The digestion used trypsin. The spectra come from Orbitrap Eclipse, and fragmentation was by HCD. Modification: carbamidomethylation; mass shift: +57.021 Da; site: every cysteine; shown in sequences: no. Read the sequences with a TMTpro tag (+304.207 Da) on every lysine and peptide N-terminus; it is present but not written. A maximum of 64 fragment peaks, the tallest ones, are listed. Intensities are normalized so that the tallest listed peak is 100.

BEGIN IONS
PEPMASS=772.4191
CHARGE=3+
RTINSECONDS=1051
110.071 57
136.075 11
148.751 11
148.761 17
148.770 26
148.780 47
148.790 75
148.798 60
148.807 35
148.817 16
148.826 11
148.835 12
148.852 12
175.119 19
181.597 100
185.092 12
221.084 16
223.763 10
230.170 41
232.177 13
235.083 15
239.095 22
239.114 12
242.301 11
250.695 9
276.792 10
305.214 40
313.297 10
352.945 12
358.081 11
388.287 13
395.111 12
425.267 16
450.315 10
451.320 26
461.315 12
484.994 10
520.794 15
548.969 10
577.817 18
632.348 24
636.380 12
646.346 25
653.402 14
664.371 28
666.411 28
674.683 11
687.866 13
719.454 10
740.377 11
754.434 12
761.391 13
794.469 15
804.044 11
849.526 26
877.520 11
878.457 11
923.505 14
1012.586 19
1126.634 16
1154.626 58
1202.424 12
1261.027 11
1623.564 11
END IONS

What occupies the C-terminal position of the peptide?
K (lysine).

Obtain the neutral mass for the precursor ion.
That works out to 2314.235 Da: (m/z − 1.00728) × 3.

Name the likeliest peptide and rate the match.
* RGYPVYNHTEQTNK 0.99

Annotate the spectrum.
110.071 is imm H; 136.075 is imm Y; 305.214 is intact tag; 451.320 is y1; 461.315 is b1; 520.794 is b6^2; 577.817 is b7^2; 646.346 is b8^2; 653.402 is a3; 664.371 is b3-NH3; 666.411 is y3; 687.866 is b9-H2O^2; 761.391 is b10^2; 794.469 is y4; 849.526 is a5; 877.520 is b5; 923.505 is y5; 1126.634 is a7; 1154.626 is b7

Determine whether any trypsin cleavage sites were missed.
n = 1; after R1.

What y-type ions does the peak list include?
y1, y3, y4 and y5.